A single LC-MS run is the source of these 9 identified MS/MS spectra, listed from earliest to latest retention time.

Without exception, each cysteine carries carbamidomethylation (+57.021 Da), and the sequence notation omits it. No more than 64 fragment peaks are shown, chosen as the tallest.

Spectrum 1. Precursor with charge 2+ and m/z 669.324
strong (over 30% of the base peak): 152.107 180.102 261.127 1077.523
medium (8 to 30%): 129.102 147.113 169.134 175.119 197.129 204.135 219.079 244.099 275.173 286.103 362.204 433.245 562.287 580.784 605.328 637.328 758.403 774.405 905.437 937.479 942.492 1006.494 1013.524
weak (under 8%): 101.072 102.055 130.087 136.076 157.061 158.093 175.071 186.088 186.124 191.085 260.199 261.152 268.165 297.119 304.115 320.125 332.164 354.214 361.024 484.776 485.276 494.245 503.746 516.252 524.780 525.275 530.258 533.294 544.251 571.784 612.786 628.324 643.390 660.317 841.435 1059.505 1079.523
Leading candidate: LM[Oxidation]ATM[Oxidation]K[Crotonyl]EASAGK (0.99)
Modifications: oxidation on M2, oxidation on M5 and crotonylation on K6; Order taken from the database: none
Interpreted peaks: {"102.055": "immonium E", "129.102": "y1-H2O", "130.087": "y1-NH3", "147.113": "y1", "186.124": "y2-H2O", "197.129": "b2-CH4SO", "204.135": "y2", "261.127": "b2", "268.165": "b3-CH4SO", "275.173": "y3", "332.164": "b3", "362.204": "y4", "433.245": "y5", "503.746": "y9^2", "516.252": "b5-CH4SO", "530.258": "y10-H2O^2", "562.287": "y6", "580.784": "y11-CH4SO^2", "612.786": "y11^2", "637.328": "parent-CH4SO^2", "660.317": "parent-H2O^2", "758.403": "y7", "905.437": "y8", "942.492": "y9-CH4SO", "1006.494": "y9", "1013.524": "y10-CH4SO", "1059.505": "y10-H2O", "1077.523": "y10"}

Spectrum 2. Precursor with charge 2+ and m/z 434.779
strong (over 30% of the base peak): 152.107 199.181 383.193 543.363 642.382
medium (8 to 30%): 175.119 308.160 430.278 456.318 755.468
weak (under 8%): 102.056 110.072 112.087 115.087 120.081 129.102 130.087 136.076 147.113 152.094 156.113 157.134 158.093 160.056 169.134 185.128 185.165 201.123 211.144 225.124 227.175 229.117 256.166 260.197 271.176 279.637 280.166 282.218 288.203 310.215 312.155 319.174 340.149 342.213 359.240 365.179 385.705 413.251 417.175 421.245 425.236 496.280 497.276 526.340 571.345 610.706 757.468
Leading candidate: IIADK[Crotonyl]IK (0.99)
Modifications: crotonylation on K5; Order taken from the database: none
Interpreted peaks: {"129.102": "y1-H2O", "130.087": "y1-NH3", "147.113": "y1", "199.181": "a2", "227.175": "b2", "260.197": "y2", "383.193": "internal ADK[Crotonyl]", "456.318": "y3", "496.280": "internal IADK[Crotonyl]", "571.345": "y4", "642.382": "y5", "755.468": "y6"}

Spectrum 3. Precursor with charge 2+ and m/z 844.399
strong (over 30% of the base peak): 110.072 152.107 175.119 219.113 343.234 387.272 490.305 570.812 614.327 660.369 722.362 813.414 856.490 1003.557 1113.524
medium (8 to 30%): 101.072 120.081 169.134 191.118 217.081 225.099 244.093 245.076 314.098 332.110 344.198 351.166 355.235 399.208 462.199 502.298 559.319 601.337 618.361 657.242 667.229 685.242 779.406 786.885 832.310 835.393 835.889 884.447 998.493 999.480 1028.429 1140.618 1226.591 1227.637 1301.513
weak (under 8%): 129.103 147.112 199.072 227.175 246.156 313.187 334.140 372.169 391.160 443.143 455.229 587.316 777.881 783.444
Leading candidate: DESESHFK[Crotonyl]TGDVLR (0.99)
Modifications: crotonylation on K8; Order taken from the database: V12-L13
Interpreted peaks: {"110.072": "immonium H", "120.081": "immonium F", "175.119": "y1", "217.081": "a2", "225.099": "internal SH", "245.076": "b2", "314.098": "b3-H2O", "332.110": "b3", "344.198": "internal FK[Crotonyl]", "372.169": "internal SHF", "387.272": "y3", "443.143": "b4-H2O", "502.298": "y4", "559.319": "y5", "570.812": "y9^2", "614.327": "y10^2", "657.242": "a6", "660.369": "y6", "667.229": "b6-H2O", "685.242": "b6", "722.362": "y12^2", "777.881": "y13-H2O^2", "786.885": "y13^2", "832.310": "b7", "835.393": "parent-H2O^2", "835.889": "parent-NH3^2", "856.490": "y7", "1003.557": "y8", "1028.429": "b8", "1140.618": "y9", "1227.637": "y10", "1301.513": "b11"}

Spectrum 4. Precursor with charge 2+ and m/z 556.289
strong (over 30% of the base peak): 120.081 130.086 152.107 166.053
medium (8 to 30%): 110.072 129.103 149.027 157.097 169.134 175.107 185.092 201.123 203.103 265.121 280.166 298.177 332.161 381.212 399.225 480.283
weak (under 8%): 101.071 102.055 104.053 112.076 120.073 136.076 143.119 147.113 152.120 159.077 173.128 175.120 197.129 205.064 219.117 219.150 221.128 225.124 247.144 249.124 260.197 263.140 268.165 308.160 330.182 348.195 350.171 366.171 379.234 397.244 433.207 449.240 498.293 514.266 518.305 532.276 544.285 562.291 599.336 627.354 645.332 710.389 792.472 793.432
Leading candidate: TTFVTK[Crotonyl]TVM[Oxidation] (0.99)
Modifications: crotonylation on K6 and oxidation on M9; Order taken from the database: none
Interpreted peaks: {"102.055": "y1-CH4SO", "104.053": "immonium M", "120.081": "immonium F", "166.053": "y1", "175.107": "a2", "185.092": "b2-H2O", "201.123": "y2-CH4SO", "203.103": "b2", "219.150": "internal FV-CO", "221.128": "internal TF-CO", "247.144": "internal FV", "249.124": "internal TF", "265.121": "y2", "280.166": "internal TK[Crotonyl]-H2O", "298.177": "internal TK[Crotonyl]", "330.182": "internal TFV-H2O", "332.161": "b3-H2O", "348.195": "internal TFV", "350.171": "b3", "366.171": "y3", "379.234": "internal VTK[Crotonyl]-H2O", "381.212": "internal TK[Crotonyl]T-H2O", "397.244": "internal VTK[Crotonyl]", "399.225": "internal TK[Crotonyl]T", "449.240": "b4", "498.293": "y4-CH4SO", "532.276": "b5-H2O", "544.285": "y4-H2O", "562.291": "y4", "599.336": "y5-CH4SO", "645.332": "y5-H2O"}

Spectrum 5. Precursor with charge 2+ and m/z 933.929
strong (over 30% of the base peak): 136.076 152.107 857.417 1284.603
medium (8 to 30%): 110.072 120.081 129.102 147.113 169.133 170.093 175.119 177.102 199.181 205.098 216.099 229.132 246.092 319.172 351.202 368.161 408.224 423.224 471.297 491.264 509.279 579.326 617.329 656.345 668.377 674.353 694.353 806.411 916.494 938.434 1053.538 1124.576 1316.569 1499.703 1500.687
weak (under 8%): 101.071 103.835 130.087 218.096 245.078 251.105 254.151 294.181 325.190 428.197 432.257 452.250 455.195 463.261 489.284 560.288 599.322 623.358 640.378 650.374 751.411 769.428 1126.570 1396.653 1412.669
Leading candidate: GFYSQCAK[Crotonyl]YDFIGSR (0.99)
Modifications: crotonylation on K8; Order taken from the database: G1-F2, G13-S14
Interpreted peaks: {"101.071": "immonium Q", "120.081": "immonium F", "136.076": "immonium Y", "175.119": "y1", "177.102": "a2", "205.098": "b2", "216.099": "internal SQ", "251.105": "internal YS", "319.172": "y3", "368.161": "b3", "428.197": "internal CAK[Crotonyl]", "432.257": "y4", "455.195": "b4", "579.326": "y5", "694.353": "y6", "857.417": "y7", "1053.538": "y8", "1124.576": "y9", "1284.603": "y10", "1412.669": "y11", "1499.703": "y12"}

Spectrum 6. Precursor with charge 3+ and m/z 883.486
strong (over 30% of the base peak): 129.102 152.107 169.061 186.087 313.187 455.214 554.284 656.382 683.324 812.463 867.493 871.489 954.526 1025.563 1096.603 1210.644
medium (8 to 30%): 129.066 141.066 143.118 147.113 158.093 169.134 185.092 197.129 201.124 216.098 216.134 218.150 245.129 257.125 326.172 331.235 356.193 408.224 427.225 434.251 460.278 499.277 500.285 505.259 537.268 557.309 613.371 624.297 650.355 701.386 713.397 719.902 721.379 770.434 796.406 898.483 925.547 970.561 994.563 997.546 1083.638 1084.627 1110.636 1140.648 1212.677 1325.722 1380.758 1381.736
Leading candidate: GQPSKPFVGVLSAGINAASPNK[Crotonyl]ELAK (0.99)
Modifications: crotonylation on K22; Order taken from the database: G1-Q2, P3-G9, S12-A13, N21-K22
Interpreted peaks: {"129.066": "internal AG", "129.102": "y1-H2O", "147.113": "y1", "158.093": "a2", "169.061": "b2-NH3", "185.092": "internal PS", "186.087": "b2", "201.124": "y2-NH3", "216.098": "internal SAG", "216.134": "internal SK", "218.150": "y2", "245.129": "internal PF", "257.125": "internal NAA", "313.187": "internal PSK", "326.172": "internal K[Crotonyl]E", "331.235": "y3", "356.193": "internal AGIN", "408.224": "internal PNK[Crotonyl]", "434.251": "y7^2", "460.278": "y4", "499.277": "b10^2", "500.285": "internal PFVGV", "537.268": "internal PNK[Crotonyl]E", "557.309": "internal PSKPF", "613.371": "internal PFVGVL", "650.355": "internal PNK[Crotonyl]EL", "656.382": "internal PSKPFV", "719.902": "b15^2", "770.434": "y6", "867.493": "y7", "898.483": "b9", "954.526": "y8", "997.546": "b10", "1025.563": "y9", "1096.603": "y10", "1110.636": "b11", "1210.644": "y11", "1325.722": "b14", "1380.758": "y13"}

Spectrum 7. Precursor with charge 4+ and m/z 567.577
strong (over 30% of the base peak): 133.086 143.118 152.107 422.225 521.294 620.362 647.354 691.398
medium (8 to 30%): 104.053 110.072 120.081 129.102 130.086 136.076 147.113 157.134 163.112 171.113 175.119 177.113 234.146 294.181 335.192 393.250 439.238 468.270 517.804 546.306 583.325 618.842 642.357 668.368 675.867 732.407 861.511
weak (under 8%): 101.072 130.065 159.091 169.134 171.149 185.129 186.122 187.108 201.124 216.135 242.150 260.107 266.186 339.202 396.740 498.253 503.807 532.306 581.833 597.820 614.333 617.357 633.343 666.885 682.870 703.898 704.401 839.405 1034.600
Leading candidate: RKDELPK[Crotonyl]VMAGLGIAVVSTSK (0.99)
Modifications: crotonylation on K7; Order taken from the database: K2-L5, P6-K7
Interpreted peaks: {"104.053": "immonium M", "129.102": "y1-H2O", "130.086": "y1-NH3", "143.118": "internal GL-CO", "147.113": "y1", "157.134": "internal IA-CO", "171.113": "internal GL", "185.129": "internal IA", "187.108": "internal VS", "216.135": "y2-H2O", "234.146": "y2", "242.150": "internal AGL", "260.107": "internal MAG", "266.186": "internal PK[Crotonyl]-CO", "294.181": "internal PK[Crotonyl]", "335.192": "y3", "393.250": "internal PK[Crotonyl]V", "422.225": "y4", "468.270": "b7^2", "517.804": "b8^2", "521.294": "y5", "583.325": "b9^2", "618.842": "b10^2", "620.362": "y6", "642.357": "b5", "647.354": "b11^2", "666.885": "y14^2", "691.398": "y7", "703.898": "b12^2", "704.401": "y20^3", "732.407": "b13^2", "861.511": "y9", "1034.600": "b8"}

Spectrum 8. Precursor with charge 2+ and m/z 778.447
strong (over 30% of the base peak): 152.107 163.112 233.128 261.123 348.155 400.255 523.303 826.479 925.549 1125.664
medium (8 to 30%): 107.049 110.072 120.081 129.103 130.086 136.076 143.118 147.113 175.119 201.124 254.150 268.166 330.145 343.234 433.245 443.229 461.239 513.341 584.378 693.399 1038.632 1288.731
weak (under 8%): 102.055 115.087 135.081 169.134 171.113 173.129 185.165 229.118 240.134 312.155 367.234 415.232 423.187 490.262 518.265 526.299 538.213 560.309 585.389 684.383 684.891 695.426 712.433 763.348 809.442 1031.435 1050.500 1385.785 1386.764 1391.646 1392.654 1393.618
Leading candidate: GLPYSIVNQALGK[Crotonyl]K (0.99)
Modifications: crotonylation on K13; Order taken from the database: G1-L2
Interpreted peaks: {"129.103": "y1-H2O", "130.086": "y1-NH3", "136.076": "immonium Y", "143.118": "a2", "147.113": "y1", "171.113": "b2", "268.166": "b3", "330.145": "internal PYS-H2O", "343.234": "y2", "348.155": "internal PYS", "367.234": "internal LGK[Crotonyl]", "400.255": "y3", "461.239": "internal LPYS", "513.341": "y4", "518.265": "b5", "560.309": "internal PYSIV", "584.378": "y5", "684.383": "y12-H2O^2", "684.891": "y12-H2O^2 iso1", "693.399": "y12^2", "712.433": "y6", "826.479": "y7", "925.549": "y8", "1038.632": "y9", "1125.664": "y10", "1288.731": "y11", "1385.785": "y12"}

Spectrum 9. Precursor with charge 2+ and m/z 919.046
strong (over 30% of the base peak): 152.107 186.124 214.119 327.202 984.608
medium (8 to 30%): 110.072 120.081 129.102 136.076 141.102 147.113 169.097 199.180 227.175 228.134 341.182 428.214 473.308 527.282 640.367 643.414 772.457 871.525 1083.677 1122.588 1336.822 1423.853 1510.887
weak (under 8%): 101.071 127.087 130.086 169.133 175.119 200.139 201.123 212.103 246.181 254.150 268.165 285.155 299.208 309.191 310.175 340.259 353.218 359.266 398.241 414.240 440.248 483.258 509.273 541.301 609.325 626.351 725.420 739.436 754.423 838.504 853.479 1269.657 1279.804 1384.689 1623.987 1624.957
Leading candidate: NVLSSGK[Crotonyl]VIVEGINLVK (0.99)
Modifications: crotonylation on K7; Order taken from the database: N1-V2
Interpreted peaks: {"129.102": "y1-H2O", "130.086": "y1-NH3", "147.113": "y1", "186.124": "a2", "200.139": "internal IN-CO", "201.123": "internal LS", "214.119": "b2", "228.134": "internal IN", "246.181": "y2", "254.150": "internal GK[Crotonyl]", "285.155": "internal GIN", "299.208": "a3", "309.191": "b3-H2O", "310.175": "b3-NH3", "327.202": "b3", "341.182": "internal SGK[Crotonyl]", "353.218": "internal GK[Crotonyl]V", "359.266": "y3", "398.241": "internal GINL", "428.214": "internal SSGK[Crotonyl]", "440.248": "internal SGK[Crotonyl]V", "473.308": "y4", "483.258": "b5-H2O", "626.351": "b12^2", "643.414": "y6", "772.457": "y7", "853.479": "b8", "871.525": "y8", "984.608": "y9", "1083.677": "y10", "1279.804": "y11", "1336.822": "y12", "1423.853": "y13", "1510.887": "y14"}

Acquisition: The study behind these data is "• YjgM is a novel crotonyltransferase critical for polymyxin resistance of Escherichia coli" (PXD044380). The sample originates from Escherichia coli. Conditions of this sample: material: whole-cell protein; genotype: wild type; extract: crotonyl-lysine peptide enrichment. Protein cleavage by trypsin. Fragmentation: HCD; instrument: Q Exactive.